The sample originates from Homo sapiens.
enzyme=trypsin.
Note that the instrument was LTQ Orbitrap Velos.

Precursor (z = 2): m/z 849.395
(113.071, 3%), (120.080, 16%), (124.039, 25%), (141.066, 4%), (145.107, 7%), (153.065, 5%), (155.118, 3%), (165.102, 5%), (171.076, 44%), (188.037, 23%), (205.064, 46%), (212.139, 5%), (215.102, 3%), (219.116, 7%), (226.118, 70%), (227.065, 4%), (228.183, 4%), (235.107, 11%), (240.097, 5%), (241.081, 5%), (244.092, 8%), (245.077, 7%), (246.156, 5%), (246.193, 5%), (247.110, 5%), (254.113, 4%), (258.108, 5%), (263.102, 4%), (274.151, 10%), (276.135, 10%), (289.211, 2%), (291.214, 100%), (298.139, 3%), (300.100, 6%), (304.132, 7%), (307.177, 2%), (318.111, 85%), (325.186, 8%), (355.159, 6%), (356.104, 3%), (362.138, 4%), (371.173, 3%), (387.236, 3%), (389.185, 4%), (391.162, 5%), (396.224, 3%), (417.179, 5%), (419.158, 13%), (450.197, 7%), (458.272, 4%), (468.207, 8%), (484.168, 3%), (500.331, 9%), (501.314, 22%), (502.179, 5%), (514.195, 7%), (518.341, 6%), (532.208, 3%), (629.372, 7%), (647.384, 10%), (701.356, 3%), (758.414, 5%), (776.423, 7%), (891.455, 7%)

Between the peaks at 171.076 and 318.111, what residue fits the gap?
The separation is 147.035, consistent with methionine (M) with oxidation at residue mass 147.035.

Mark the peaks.
291.21 (y1 +K[iTRAQ4plex]) | 518.34 (y3 +QV) | 647.38 (y4 +E) | 776.42 (y5 +E) | 891.46 (y6 +D) | 171.08 (b2 +[Acetyl]-AG) | 318.11 (b3 +M[Oxidation]) | 417.18 (b4 +V) | 532.21 (b5 +D) | 500.33 (y3-H2O) | 501.31 (y3-NH3) | 629.37 (y4-H2O) | 758.41 (y5-H2O) | 153.07 (b2-H2O) | 254.11 (b3-CH4SO) | 300.10 (b3-H2O) | 468.21 (b5-CH4SO) | 514.20 (b5-H2O) | 389.19 (a4) | 205.06 (internal GM[Oxidation]) | 215.10 (internal VD) | 219.12 (internal M[Oxidation]V-CO) | 227.07 (internal DE-H2O) | 235.11 (internal DF-CO) | 240.10 (internal EQ-H2O) | 244.09 (internal QD) | 245.08 (internal DE) | 247.11 (internal M[Oxidation]V) | 258.11 (internal EQ) | 263.10 (internal DF) | 276.14 (internal FQ) | 304.13 (internal GM[Oxidation]V) | 362.14 (internal M[Oxidation]VD) | 391.16 (internal DFQ) | 419.16 (internal GM[Oxidation]VD) | 502.18 (internal QDEE) | 120.08 (imm(F))

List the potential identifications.
[Acetyl]-AGM[Oxidation]VDFQDEEQVK[iTRAQ4plex], probability 99%

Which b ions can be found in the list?
b2, b3, b4 and b5.

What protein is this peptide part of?
Cytochrome c oxidase assembly factor 7 (COA7, Q96BR5), residues 2 to 14.

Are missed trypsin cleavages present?
There are none.

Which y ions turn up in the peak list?
y1, y3, y4, y5 and y6.